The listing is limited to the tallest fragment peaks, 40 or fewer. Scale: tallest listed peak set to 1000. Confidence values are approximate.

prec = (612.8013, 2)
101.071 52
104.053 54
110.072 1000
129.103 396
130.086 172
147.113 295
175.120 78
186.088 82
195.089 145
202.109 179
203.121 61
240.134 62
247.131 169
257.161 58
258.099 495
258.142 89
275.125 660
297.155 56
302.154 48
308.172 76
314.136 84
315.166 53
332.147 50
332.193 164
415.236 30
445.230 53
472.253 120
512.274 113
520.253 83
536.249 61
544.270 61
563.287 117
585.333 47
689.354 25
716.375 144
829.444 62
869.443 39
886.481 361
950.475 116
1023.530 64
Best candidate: HHGIMIGM(+15.99)GQK
Conf.: 0.65
Runners-up: HHGIM(+15.99)IGMGQK - 0.35
Same sequence; the site is what is uncertain.
Measured neutral mass: 1223.588 Da
Fragment annotation, taking the likeliest candidate: 147.113 y1, 332.193 y3, 536.249 y5, 950.475 y9, 544.270 y10++, 275.125 b2, 332.147 b3, 445.230 b4, 689.354 b6, 129.103 y1-H2O, 130.086 y1-NH3, 257.161 y2-H2O, 258.142 y2-NH3, 315.166 y3-NH3, 472.253 y5-CH4SO, 585.333 y6-CH4SO, 716.375 y7-CH4SO, 886.481 y9-CH4SO, 512.274 y10-CH4SO++, 314.136 b3-H2O, 247.131 a2, 186.088 internal GQ, 195.089 internal HG, 302.154 internal GIM, 308.172 internal HGI, 415.236 internal GIMI, 101.071 immonium Q, 104.053 immonium M, 110.072 immonium H

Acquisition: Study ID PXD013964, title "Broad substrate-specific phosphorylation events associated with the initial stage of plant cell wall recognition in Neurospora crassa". The sample is from Neurospora crassa. Sample conditions: strain: FGSC 2489; genotype: wild type; medium: Vogel's salts, pre-grown on 2% sucrose; treatment: D-galacturonic acid + L-rhamnose; dose: 1 mM each; time: 2 minute. Digestion enzyme: trypsin. MS used: Q Exactive.